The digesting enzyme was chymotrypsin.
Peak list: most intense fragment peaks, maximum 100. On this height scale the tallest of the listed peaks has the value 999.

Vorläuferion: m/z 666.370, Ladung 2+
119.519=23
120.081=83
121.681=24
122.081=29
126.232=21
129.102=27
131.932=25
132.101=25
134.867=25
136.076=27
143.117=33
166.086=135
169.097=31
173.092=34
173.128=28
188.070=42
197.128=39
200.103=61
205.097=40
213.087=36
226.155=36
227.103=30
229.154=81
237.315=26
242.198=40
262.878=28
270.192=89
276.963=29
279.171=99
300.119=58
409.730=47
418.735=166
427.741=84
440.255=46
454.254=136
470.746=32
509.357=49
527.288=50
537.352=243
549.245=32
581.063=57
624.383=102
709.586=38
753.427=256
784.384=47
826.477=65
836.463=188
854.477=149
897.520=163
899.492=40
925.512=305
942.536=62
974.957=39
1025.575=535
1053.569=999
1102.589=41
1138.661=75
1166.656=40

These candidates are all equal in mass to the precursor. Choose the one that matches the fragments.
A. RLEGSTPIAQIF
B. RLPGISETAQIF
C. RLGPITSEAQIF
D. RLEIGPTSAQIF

Selected: B, RLPGISETAQIF. A count of matched b and y ions gives 9 for A, 12 for B, 10 for C and 9 for D.

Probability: 0.99
Ion assignments: b10 at 1053.569 | a10 at 1025.575 | b9 at 925.512 | b7 at 753.427 | b5 at 537.352 | b8-H2O at 836.463 | b8-H2O++ at 418.735 | a9 at 897.520 | b8 at 854.477 | b9-H2O++ at 454.254 | y1 at 166.086 | b6 at 624.383 | y2 at 279.171 | b2 at 270.192 | b8++ at 427.741 | F immonium at 120.081 | a11 at 1138.661 | a8 at 826.477 | AQ internal at 200.103 | b10++ at 527.288 | a5 at 509.357 | a2 at 242.198 | b11 at 1166.656 | TA internal at 173.092